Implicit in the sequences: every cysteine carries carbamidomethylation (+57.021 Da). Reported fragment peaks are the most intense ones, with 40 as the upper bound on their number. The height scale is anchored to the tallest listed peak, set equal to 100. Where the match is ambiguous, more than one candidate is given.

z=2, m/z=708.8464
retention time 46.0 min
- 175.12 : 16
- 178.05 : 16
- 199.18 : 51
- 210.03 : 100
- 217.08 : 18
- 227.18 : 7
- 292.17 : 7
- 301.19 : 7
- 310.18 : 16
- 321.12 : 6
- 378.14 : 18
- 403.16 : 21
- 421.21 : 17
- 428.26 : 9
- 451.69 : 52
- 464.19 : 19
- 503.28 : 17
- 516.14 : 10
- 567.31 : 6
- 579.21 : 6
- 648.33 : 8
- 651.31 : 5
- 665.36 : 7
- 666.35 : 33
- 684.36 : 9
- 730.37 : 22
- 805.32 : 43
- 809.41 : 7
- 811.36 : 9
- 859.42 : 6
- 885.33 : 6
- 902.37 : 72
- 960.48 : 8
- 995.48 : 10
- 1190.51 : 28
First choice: LLDDTEYKEYK - very high, 99%
Mass error: -2.7 ppm | Matched intensity: 24% | Cleavages seen: 6 of 10 | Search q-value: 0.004 | Measured neutral mass: 1415.678 Da | Specificity: one end was not made by the enzyme | Residues the ladder does not order: K8-E9, Y10-K11
Ion assignments:
| m/z | ion |
|---|---|
| 199.18 | a2 |
| 227.18 | b2 |
| 292.17 | y2-H2O |
| 310.18 | y2 |
| 421.21 | y3-H2O |
| 567.31 | y4 |
| 730.37 | y5 |
| 859.42 | y6 |
| 960.48 | y7 |
| 1190.51 | y9 |

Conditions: Species sampled: Salmo salar. Sample conditions: material: blood plasma. The enzyme used for digestion was trypsin. Instrument: Q Exactive.